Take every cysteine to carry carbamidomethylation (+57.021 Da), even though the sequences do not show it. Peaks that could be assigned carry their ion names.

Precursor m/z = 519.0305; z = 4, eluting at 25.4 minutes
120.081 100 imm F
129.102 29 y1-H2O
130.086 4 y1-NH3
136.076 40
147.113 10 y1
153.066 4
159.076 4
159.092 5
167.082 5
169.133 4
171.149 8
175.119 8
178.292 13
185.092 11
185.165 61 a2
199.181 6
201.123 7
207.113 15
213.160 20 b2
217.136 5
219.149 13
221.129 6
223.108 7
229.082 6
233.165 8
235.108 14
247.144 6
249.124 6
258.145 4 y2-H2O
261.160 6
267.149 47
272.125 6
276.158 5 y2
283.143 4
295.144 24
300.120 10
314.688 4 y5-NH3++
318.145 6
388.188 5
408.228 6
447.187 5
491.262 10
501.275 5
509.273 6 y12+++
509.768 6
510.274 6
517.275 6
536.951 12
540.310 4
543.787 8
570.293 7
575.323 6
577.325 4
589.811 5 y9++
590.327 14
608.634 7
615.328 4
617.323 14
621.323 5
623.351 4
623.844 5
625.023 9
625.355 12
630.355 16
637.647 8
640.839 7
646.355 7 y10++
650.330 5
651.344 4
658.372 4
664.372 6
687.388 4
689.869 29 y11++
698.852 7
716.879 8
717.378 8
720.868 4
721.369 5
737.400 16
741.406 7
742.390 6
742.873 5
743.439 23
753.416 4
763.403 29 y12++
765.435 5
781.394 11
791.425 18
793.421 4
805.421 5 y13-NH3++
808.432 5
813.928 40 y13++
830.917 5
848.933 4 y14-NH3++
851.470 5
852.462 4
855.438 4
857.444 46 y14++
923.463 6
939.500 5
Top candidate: LVFSTFSLFRDDQKLEK (very strong)
Mods: none; Elemental formula: C96H149N23O28; Mass error: -0.6 ppm; Share of listed intensity explained: 37%; Backbone bonds with an ion: 9 of 16; Protein: Steroid 17-alpha-hydroxylase/17,20 lyase (Cyp17a1, P27786); Protein's organism: Mus musculus; Measured neutral mass: 2072.093 Da

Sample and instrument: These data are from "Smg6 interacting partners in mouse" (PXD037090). Sample: Mus musculus. Digestion of the proteins employed trypsin. Fragmentation was carried out by HCD, with LTQ Orbitrap Elite as the instrument.